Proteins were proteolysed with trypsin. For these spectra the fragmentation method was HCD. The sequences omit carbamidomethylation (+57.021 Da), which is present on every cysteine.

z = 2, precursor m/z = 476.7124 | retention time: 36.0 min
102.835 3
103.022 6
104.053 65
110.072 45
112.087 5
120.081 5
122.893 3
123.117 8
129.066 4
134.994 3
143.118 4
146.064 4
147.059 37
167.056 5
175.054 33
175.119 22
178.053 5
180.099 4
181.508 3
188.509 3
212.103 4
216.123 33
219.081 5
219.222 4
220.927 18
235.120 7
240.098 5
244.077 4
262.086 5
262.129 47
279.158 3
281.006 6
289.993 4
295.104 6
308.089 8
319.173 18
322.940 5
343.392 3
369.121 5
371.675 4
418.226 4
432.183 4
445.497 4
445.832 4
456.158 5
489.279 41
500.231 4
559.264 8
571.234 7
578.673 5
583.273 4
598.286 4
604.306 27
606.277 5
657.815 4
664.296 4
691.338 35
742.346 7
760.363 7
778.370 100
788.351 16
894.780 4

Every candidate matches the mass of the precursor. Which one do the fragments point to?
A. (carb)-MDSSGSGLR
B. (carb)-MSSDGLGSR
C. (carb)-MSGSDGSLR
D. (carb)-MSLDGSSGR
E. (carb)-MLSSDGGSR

Answer B: (carb)-MSSDGLGSR. Matched b and y ion counts: 4 for A, 8 for B, 5 for C, 6 for D and 4 for E.

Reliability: 99%
Identified fragments: imm. M at 104.053, imm. R-NH3 at 112.087, a1 at 147.059, b1 at 175.054, y1 at 175.119, b2-H2O at 244.077, b2 at 262.086, y3 at 319.173, y5 at 489.279, y6 at 604.306, y7 at 691.338, y8-H2O at 760.363, y8 at 778.370